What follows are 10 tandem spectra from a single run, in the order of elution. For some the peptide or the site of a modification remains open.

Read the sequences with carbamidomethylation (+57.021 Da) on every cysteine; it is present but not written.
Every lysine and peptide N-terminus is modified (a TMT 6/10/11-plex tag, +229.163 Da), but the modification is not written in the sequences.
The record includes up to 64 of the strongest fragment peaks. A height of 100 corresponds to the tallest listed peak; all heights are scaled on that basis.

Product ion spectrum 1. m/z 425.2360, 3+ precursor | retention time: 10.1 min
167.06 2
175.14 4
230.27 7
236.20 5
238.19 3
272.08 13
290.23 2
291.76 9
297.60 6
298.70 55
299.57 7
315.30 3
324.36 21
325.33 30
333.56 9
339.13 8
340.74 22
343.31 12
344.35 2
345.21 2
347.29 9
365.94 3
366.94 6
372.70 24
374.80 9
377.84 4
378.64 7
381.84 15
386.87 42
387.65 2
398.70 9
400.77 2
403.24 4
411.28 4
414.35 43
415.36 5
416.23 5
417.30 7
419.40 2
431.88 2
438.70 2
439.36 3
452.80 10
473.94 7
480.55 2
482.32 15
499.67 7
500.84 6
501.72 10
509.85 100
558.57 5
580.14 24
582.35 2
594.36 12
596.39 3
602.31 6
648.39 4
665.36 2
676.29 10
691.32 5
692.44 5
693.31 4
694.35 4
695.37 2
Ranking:
1. LAPS[+79.9663]PARPR 0.99
Modified residues: phosphorylation on S4; Molecular formula: C50[13C]4H94N16[15N]O16P; Bond coverage: 5 of 8; Order taken from the database: P3-S4, P5-R7
Fragment annotation:
175.14 → y1
272.08 → y2
298.70 → y5++
315.30 → a1
333.56 → y6-H3PO4++
343.31 → b1
374.80 → b6-H3PO4++
381.84 → y7-H3PO4++
414.35 → b2
415.36 → b2 iso1
452.80 → b7-H3PO4++
482.32 → y4-NH3
501.72 → b7++ or b8-H3PO4++
596.39 → y5

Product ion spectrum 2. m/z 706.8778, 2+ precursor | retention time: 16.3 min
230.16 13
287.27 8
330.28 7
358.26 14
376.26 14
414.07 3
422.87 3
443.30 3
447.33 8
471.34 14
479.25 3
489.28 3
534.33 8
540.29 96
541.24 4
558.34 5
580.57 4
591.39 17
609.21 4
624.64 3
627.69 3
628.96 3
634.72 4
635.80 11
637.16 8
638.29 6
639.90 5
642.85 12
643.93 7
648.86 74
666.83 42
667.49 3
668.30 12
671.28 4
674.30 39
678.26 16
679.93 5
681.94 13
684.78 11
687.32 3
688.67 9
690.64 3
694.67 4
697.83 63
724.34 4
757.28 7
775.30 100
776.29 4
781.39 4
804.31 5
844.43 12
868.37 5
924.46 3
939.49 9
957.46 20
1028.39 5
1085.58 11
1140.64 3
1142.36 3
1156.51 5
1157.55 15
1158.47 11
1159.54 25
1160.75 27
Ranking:
1. GALS[+79.9663]PSGSAK 0.99
Modified residues: phosphorylation on S4; Molecular formula: C52[13C]8H104N13[15N]2O21P; Bond coverage: 9 of 9; Order taken from the database: none
Fragment annotation:
287.27 → b1
330.28 → a2
358.26 → b2
376.26 → y1
422.87 → y7-H3PO4++
443.30 → a3
447.33 → y2
471.34 → b3
479.25 → y8-H3PO4++
534.33 → y3
540.29 → b4-H3PO4
541.24 → b4-H3PO4 iso1
591.39 → y4
638.29 → b4
678.26 → y5
697.83 → p-H2O++
724.34 → b6-H3PO4
775.30 → y6
776.29 → y6 iso1
781.39 → b7-H3PO4
804.31 → b6-H2O
844.43 → y7-H3PO4
868.37 → b8-H3PO4
924.46 → y7-H2O
939.49 → b9-H3PO4
957.46 → y8-H3PO4

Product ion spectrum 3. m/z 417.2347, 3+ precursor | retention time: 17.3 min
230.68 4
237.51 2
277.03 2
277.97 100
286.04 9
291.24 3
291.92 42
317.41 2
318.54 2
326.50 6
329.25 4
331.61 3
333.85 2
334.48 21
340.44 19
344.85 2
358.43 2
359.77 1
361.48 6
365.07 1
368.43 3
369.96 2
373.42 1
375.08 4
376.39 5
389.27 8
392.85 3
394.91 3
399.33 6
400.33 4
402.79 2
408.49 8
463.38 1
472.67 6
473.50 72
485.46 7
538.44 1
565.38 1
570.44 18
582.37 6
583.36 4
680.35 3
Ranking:
1. SVS[+79.9663]PPPK 0.75
2. S[+79.9663]VSPPPK 0.20
Fragment annotation, taking the likeliest candidate:
286.04 → y3++
291.92 → b4-H3PO4++
334.48 → y4++
340.44 → b5-H3PO4++
376.39 → y1
473.50 → y2
485.46 → b3-H3PO4
570.44 → y3
582.37 → b4-H3PO4
680.35 → b4

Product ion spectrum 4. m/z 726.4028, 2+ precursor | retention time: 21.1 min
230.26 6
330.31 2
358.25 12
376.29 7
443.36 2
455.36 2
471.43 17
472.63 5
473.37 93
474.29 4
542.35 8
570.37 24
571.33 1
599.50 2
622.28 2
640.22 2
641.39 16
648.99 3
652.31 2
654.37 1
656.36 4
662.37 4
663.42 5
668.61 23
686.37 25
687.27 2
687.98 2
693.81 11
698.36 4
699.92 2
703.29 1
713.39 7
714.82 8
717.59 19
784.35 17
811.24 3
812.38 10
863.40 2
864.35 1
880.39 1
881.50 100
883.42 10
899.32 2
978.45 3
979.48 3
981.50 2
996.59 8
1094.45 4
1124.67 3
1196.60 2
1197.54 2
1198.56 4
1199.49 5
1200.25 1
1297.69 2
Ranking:
1. QLVAGNS[+79.9663]PK 0.99
Modified residues: phosphorylation on S7; Molecular formula: C55[13C]8H109N14[15N]2O20P; Bond coverage: 8 of 8; Order taken from the database: none
Fragment annotation:
330.31 → a1
358.25 → b1
376.29 → y1
443.36 → a2
455.36 → y2-H2O
471.43 → b2
473.37 → y2
474.29 → y2 iso1
570.37 → b3
571.33 → b3 iso1
641.39 → b4
656.36 → y4-H3PO4
698.36 → b5
713.39 → y5-H3PO4
717.59 → p-H2O++
784.35 → y6-H3PO4
812.38 → b6
881.50 → b7-H3PO4
883.42 → y7-H3PO4
978.45 → b8-H3PO4
979.48 → b7
981.50 → y7
996.59 → y8-H3PO4
1094.45 → y8

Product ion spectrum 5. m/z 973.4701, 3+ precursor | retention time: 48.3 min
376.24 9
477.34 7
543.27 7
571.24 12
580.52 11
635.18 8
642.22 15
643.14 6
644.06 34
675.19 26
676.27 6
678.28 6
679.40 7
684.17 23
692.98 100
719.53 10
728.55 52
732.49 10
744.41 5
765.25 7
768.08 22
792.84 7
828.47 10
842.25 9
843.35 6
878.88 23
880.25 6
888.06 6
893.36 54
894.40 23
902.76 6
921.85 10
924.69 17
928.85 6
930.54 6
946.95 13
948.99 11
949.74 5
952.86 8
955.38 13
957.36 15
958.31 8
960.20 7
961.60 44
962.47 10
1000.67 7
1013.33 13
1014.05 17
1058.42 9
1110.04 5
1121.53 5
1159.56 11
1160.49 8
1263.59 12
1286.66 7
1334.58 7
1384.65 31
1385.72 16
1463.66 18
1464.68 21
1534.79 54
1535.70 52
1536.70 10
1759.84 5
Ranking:
1. SLFTSQPSGEAEAPQTTDS[+79.9663]PTTK 0.98
Modified residues: phosphorylation on S19; Molecular formula: C116[13C]8H199N28[15N]2O48P; Bond coverage: 13 of 22; Order taken from the database: S1-T4, P7-E10, P14-Q15, S19-T21
Fragment annotation:
376.24 → y1
477.34 → y2
580.52 → y8++
644.06 → y10-H3PO4++ or y9++
678.28 → b4
679.40 → y11-H3PO4++
692.98 → y10++
719.53 → y11-H2O++
728.55 → y11++
732.49 → b12++
744.41 → y5-H3PO4
765.25 → b5
768.08 → b13++
792.84 → y12++
828.47 → y13++
842.25 → y5
843.35 → y5 iso1
880.25 → b15++
893.36 → b6 or y14++
921.85 → y15++ or b16-H2O++
957.36 → y6
958.31 → y6 iso1
1013.33 → y17++
1058.42 → y7
1159.56 → y8
1160.49 → y8 iso1
1263.59 → b10
1286.66 → y10-H3PO4
1334.58 → b11
1384.65 → y10
1385.72 → y10 iso1
1463.66 → b12
1534.79 → b13
1535.70 → b13 iso1
1759.84 → b15

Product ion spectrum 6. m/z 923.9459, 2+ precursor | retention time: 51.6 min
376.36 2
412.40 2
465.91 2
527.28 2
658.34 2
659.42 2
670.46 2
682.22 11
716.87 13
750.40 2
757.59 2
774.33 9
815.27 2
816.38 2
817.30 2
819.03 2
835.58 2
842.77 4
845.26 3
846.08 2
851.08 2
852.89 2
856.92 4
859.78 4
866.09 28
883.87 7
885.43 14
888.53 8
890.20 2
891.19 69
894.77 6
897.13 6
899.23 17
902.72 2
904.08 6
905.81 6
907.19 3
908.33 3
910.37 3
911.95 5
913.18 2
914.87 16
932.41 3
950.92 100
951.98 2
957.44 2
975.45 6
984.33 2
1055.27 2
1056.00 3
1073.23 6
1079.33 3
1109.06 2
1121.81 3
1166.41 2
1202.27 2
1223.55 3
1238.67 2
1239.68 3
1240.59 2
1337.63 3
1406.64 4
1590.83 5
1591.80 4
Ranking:
1. LS[+79.9663]NGSFSAPSLTNSR 0.98
Modified residues: phosphorylation on S2; Molecular formula: C72[13C]4H125N21[15N]O29P; Bond coverage: 4 of 14; Order taken from the database: L1-S2, G4-F6, S7-A8, P9-R15
Fragment annotation:
412.40 → b2-H3PO4
659.42 → y6-H2O
670.46 → b5-H3PO4
774.33 → y7
817.30 → b6-H3PO4
914.87 → p-H2O++
932.41 → y9
975.45 → b8-H3PO4
1223.55 → y12
1239.68 → b10-H2O
1337.63 → y13
1406.64 → y14-H3PO4

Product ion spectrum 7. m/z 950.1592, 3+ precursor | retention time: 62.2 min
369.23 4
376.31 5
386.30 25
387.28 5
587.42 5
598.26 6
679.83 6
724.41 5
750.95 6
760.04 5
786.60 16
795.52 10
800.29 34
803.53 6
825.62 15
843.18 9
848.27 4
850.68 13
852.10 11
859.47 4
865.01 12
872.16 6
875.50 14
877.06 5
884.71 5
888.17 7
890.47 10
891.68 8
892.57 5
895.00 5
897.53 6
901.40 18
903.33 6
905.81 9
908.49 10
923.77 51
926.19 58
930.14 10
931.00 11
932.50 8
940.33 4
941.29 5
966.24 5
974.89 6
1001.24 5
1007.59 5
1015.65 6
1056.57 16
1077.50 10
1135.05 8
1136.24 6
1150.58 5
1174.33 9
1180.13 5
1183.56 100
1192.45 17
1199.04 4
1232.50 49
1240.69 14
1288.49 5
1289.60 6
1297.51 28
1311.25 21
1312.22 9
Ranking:
1. KSES[+79.9663]EVEEAAAIIAQRPDNPR 0.75
2. KS[+79.9663]ESEVEEAAAIIAQRPDNPR 0.25
Fragment annotation, taking the likeliest candidate:
369.23 → y3-NH3
386.30 → y3
387.28 → y3 iso1
587.42 → b1
598.26 → y5
679.83 → b8-H3PO4++
786.60 → b11-H3PO4++ or b3-NH3
800.29 → b10++
803.53 → b3
843.18 → b12-H3PO4++
875.50 → y16++
931.00 → y17-H2O++
1077.50 → b16-H3PO4++
1183.56 → b18-H3PO4++
1232.50 → b18++

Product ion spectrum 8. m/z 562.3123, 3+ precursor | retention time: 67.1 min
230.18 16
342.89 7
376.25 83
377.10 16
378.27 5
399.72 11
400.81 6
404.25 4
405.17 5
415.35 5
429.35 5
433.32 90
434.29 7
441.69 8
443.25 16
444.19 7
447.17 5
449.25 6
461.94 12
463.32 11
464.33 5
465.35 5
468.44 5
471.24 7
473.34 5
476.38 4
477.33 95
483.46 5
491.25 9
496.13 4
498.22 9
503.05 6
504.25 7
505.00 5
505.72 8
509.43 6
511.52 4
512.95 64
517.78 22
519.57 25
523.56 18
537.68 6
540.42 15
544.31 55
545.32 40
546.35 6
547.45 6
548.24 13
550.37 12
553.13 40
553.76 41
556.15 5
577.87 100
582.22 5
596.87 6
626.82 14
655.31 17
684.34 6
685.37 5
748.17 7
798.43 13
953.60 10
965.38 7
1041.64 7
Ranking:
1. GEVLGLSSS[+79.9663]LGK 0.45
2. GEVLGLSS[+79.9663]SLGK 0.35
3. GEVLGLS[+79.9663]SSLGK 0.20
Fragment annotation, taking the likeliest candidate:
376.25 → y1
377.10 → y1 iso1
399.72 → b6++
415.35 → y2-H2O
433.32 → y2
443.25 → b7++
577.87 → b10-H3PO4++
655.31 → b11++
798.43 → b6
1041.64 → b9-H3PO4

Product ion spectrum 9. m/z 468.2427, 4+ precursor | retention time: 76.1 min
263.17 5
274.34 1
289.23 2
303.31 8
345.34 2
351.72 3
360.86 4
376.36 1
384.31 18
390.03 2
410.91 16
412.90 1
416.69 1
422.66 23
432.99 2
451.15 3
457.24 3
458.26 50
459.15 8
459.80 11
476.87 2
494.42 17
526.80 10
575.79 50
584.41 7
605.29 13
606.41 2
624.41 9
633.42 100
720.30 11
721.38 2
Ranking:
1. DLFDYS[+79.9663]PPLHK 0.99
Modified residues: phosphorylation on S6; Molecular formula: C79[13C]8H131N16[15N]2O25P; Bond coverage: 6 of 10; Order taken from the database: P7-K11
Fragment annotation:
345.34 → b1
384.31 → y7+++
410.91 → y5++
422.66 → y8+++
458.26 → b2
459.15 → b2 iso1
494.42 → y6++
526.80 → y7-H3PO4++
575.79 → y7++
584.41 → y8-H3PO4++
605.29 → b3
606.41 → b3 iso1
624.41 → y8-H2O++
633.42 → y8++
720.30 → b4
721.38 → b4 iso1

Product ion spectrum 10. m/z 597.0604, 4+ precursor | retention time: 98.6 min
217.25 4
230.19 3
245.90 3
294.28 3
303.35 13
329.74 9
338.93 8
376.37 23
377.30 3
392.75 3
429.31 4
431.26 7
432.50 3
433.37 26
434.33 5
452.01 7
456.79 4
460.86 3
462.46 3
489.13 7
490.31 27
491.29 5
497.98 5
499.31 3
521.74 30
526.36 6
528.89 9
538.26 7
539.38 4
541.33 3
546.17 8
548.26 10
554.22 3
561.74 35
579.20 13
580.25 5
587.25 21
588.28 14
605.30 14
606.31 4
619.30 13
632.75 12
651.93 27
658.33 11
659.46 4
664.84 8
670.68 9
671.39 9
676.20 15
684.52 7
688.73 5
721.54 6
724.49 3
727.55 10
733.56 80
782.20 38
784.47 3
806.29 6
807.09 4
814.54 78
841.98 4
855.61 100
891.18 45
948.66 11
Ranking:
1. TMIIS[+79.9663]PERLDPFADGGK 0.95
Modified residues: phosphorylation on S5; Molecular formula: C97[13C]8H172N23[15N]2O33PS; Bond coverage: 9 of 16; Order taken from the database: T1-M2, I3-R8, L9-D10
Fragment annotation:
303.35 → y4++ or a1
338.93 → y5++
376.37 → y1
377.30 → y1 iso1
433.37 → y2
462.46 → b2
490.31 → y3
491.29 → y3 iso1
605.30 → y4
606.31 → y4 iso1
619.30 → b8++
658.33 → y5-H2O
676.20 → b9++ or y5
684.52 → b10-H3PO4++
733.56 → b10++
782.20 → b11++
841.98 → b13-H3PO4++
855.61 → b12++ or b5
891.18 → b13++
948.66 → b14++

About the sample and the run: Sample origin: Homo sapiens. Recorded for this sample: strain: HEK293T; material: cells; extract: phosphopeptide enrichment (Fe-NTA); fraction: 6. Digestion: trypsin. Data were collected with CID fragmentation on Orbitrap Fusion Lumos. Fragments were measured at unit resolution, so match them within 0.5 m/z.